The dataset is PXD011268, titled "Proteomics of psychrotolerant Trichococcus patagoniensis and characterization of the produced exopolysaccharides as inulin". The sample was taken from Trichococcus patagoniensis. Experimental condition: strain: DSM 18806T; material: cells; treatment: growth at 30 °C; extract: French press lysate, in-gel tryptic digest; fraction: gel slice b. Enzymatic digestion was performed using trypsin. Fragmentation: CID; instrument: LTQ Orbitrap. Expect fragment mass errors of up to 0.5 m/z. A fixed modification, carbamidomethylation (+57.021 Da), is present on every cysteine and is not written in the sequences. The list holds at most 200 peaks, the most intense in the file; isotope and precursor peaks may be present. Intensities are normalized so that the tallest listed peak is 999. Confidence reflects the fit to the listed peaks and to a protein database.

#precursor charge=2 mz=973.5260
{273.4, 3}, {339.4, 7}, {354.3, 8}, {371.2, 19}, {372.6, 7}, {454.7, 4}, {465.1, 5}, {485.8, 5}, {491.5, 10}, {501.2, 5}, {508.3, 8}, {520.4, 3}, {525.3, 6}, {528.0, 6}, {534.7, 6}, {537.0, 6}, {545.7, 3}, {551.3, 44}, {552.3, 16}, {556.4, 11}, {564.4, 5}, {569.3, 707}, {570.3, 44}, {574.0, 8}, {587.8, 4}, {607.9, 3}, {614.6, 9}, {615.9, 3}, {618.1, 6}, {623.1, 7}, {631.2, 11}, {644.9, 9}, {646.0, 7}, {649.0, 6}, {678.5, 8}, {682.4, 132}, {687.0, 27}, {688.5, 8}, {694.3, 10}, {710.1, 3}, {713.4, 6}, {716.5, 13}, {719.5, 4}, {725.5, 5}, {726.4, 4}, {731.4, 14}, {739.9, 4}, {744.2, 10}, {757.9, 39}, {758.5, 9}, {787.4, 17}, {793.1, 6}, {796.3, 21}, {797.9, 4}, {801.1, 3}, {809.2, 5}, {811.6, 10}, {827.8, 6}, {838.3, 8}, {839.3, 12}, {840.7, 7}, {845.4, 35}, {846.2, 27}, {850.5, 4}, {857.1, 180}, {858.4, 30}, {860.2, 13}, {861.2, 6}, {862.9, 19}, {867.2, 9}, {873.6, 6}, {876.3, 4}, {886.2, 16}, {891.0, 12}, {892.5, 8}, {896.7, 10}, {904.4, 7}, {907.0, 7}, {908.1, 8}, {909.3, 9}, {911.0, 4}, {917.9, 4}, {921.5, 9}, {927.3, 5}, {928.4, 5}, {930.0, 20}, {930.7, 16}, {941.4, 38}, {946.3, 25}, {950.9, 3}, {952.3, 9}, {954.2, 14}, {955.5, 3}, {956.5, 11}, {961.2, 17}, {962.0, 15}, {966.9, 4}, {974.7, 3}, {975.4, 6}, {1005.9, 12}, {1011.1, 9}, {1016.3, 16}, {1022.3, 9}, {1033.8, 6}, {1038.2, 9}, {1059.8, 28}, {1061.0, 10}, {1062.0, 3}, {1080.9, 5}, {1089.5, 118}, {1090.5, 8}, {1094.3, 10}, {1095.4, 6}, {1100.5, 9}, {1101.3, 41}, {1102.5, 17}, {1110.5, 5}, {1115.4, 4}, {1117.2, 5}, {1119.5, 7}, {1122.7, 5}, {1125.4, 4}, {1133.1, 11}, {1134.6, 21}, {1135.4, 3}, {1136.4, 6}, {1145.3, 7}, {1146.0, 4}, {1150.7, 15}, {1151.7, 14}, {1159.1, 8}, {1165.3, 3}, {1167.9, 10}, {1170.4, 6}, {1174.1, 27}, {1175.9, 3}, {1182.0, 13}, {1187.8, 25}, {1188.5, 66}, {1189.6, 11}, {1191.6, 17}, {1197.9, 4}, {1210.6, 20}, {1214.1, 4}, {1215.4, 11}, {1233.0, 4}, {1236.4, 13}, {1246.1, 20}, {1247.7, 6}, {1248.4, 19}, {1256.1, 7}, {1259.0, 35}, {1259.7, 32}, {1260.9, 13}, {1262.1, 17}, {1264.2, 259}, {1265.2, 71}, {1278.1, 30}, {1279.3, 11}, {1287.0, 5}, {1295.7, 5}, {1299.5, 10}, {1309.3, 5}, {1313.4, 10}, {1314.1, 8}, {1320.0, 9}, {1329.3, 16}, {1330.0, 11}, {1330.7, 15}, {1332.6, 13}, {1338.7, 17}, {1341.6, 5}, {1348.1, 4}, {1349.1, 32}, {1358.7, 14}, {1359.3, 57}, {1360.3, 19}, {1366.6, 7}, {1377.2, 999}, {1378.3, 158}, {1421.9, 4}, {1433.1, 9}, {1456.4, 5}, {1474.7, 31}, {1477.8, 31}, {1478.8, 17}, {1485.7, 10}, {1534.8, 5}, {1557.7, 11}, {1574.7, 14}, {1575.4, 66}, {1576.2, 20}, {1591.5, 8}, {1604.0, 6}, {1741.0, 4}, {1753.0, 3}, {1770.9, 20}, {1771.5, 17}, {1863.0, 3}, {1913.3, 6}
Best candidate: ILELM(ox)AAVDEYIPTPVR
How sure: almost certain
Chemical formula: C88H144N20O27S
Precursor mass error: +7.4 ppm
Matched intensity: 62%
Taxon: Trichococcus patagoniensis
Order not fixed by the main ion series: I1-L4, M5-A6, D9-E10, P15-R17
Peak labels: b12 (1377.2), y5 (569.3), b11 (1264.2), b8 (857.1), b12 13C (1378.3), y6 (682.4), y9 (1089.5), b11 13C (1265.2), b14 (1575.4), y10 (1188.5), y5-H2O (551.3), y5 13C (570.3), b10 (1101.3), y7 (845.4), y11 (1259.7), y13 (1477.8), b13 (1474.7), y13 13C (1478.8), y5-H2O 13C (552.3), y11 13C (1260.9), y10 13C (1189.6), y9 13C (1090.5)